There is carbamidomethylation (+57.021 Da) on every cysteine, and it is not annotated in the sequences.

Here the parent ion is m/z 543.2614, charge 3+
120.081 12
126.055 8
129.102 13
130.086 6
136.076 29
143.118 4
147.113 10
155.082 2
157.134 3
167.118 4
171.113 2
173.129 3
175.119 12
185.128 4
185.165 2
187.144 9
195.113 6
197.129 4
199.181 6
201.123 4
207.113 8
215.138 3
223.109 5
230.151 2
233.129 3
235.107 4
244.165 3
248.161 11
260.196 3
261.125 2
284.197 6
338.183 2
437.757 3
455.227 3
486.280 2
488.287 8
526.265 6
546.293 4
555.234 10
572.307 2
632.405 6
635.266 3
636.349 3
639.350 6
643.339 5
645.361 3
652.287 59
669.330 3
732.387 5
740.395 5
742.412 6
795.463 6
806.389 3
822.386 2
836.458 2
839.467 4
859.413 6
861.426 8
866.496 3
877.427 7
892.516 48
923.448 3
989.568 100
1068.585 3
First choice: YAVSHFTAVPGCYR (prob. 0.99)
Backbone bonds with an ion: 8 of 13
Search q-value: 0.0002
Protein: Uncharacterized protein (SMACR_01472, A0A8S8ZQB1)
Location: 685-698
Protein's organism: Sordaria macrospora
Order taken from the database: Y1-A2, V3-F6, G11-C12
Labelled peaks:
120.081  F immonium
136.076  Y immonium
175.119  y1
207.113  a2
235.107  b2
338.183  y2
555.234  y4
635.266  y5-17
652.287  y5
806.389  b7
822.386  y7
859.413  b8-18
877.427  b8
923.448  y8

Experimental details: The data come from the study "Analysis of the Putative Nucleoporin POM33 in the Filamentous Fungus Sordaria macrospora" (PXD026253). organism=Sordaria macrospora. Conditions of this sample: material: mycelium; medium: biomalt maize medium (BMM), liquid; time: 3 days growth; extract: anti-TagRFP-T pulldown, in-gel tryptic digest. Enzymatic digestion was performed using trypsin. Spectra were acquired on Q Exactive HF. Fragments with a clear isotope pattern were recalculated as singly charged ions.